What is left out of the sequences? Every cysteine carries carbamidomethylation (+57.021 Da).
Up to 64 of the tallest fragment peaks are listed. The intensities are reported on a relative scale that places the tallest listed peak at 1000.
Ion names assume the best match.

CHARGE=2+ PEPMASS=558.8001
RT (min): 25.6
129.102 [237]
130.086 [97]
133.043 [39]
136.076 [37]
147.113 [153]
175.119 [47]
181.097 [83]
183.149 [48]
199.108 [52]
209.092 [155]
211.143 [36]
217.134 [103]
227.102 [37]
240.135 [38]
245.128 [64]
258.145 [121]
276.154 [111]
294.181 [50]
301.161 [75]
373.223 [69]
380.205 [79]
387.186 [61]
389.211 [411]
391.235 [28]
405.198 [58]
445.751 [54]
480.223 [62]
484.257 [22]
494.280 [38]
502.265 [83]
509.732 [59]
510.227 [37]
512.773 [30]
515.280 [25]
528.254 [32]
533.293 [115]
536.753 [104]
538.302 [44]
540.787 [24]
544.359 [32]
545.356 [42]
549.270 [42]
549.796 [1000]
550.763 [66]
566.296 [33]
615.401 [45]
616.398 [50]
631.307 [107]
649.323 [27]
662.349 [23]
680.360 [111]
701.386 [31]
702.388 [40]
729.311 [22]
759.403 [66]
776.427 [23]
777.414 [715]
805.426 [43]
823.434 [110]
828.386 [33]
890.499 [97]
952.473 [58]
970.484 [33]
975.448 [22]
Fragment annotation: y1-H2O (129.10), y1-NH3 (130.09), y1 (147.11), internal PL-CO (183.15), a2 (199.11), b2-H2O (209.09), internal PL (211.14), internal PF-CO (217.13), b2 (227.10), internal PF (245.13), y2-H2O (258.15), y2 (276.15), internal PFK (373.22), y6-H2O^2 (380.21), y3-H2O (387.19), y6^2 (389.21), y3 (405.20), y7^2 (445.75), y8^2 (494.28), internal PFKE (502.27), y4-H2O (515.28), y4 (533.29), prec-H2O^2 (549.80), b5-H2O (566.30), internal PFKEE (631.31), y5-H2O (662.35), y5 (680.36), y6-H2O (759.40), y6 (777.41), b7-H2O (823.43), y7 (890.50), b8-H2O (952.47), b8 (970.48)
Leading candidate: EPLPFKEEK
Assignment confidence: 0.99
Alternative assignments: none found
Molecular formula: C52H81N11O16; Mass error: -0.6 ppm; Neutral mass: 1115.586 Da

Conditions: Sample details: run type: standard. MS2 fragmentation method: HCD. These are synthetic peptides, not a digest.